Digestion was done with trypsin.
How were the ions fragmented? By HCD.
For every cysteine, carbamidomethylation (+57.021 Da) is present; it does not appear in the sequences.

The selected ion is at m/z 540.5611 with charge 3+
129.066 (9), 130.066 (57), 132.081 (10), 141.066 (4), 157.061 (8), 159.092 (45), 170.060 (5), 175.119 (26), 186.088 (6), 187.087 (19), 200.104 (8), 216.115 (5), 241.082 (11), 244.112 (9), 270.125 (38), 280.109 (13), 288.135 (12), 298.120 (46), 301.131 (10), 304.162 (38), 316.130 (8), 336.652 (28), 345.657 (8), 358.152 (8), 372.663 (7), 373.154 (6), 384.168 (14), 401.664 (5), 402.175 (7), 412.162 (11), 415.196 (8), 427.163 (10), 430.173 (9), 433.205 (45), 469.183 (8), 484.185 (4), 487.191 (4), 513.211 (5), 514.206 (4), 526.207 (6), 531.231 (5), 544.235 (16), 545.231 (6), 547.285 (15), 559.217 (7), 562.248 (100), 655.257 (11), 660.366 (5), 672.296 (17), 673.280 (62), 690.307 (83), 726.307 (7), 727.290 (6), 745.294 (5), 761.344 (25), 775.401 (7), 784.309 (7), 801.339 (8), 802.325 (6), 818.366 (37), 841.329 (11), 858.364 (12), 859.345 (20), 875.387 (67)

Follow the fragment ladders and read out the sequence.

The precursor m/z of 540.5611 at charge 3+ translates to a neutral mass of 1618.661 Da.

Take water plus a proton (19.018) as the start and read the y series from the C-terminus:
y1 175.119: +156.101 = R
y2 304.162: +129.043 = E
y3 433.205: +129.043 = E
y4 562.248: +129.043 = E
y5 690.307: +128.059 = Q
y6 761.344: +71.037 = A
y7 818.366: +57.022 = G
y8 875.387: +57.021 = G
Spacing between the final y ion and MH+: 744.28 = a gap, not read here

In the b series, reading runs from the N-terminus and begins at a proton (1.007):
b2 316.130: +315.123 = a gap, perhaps E + W
b? 559.217: +243.087 = a gap, perhaps D + Q, or E + N, or G + W
b? 745.294: +186.077 = W
b? 802.325: +57.031 = G
b? 859.345: +57.020 = G

What the steps support is [315.123 Da][243.087 Da]WGGAQEEER; they leave the rest open.

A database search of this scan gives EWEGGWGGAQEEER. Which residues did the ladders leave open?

315.123 Da is EW, whose residues add up to 315.122.
243.087 Da is EGG, whose residues add up to 243.086.
Peptide mass: 1618.665 Da (calculated).

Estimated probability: 0.99
Ion assignments: 129.066 -> int GA, 159.092 -> imm(W), 175.119 -> y1, 186.088 -> int GGA, 200.104 -> int AQ, 288.135 -> a2, 298.120 -> b2-H2O, 301.131 -> int GGW, 304.162 -> y2, 316.130 -> b2, 336.652 -> y5-H2O^2+, 345.657 -> y5^2+, 358.152 -> int GGWG, 372.663 -> y6-NH3^2+, 373.154 -> int WEG, 415.196 -> y3-H2O, 427.163 -> b3-H2O, 430.173 -> int WEGG, 433.205 -> y3, 484.185 -> b4-H2O, 544.235 -> y4-H2O, 559.217 -> b5, 562.248 -> y4, 672.296 -> y5-H2O, 673.280 -> y5-NH3, 690.307 -> y5, 727.290 -> b6-H2O, 745.294 -> b6, 761.344 -> y6, 784.309 -> b7-H2O, 801.339 -> y7-NH3, 802.325 -> b7, 818.366 -> y7, 841.329 -> b8-H2O, 858.364 -> y8-NH3, 859.345 -> b8, 875.387 -> y8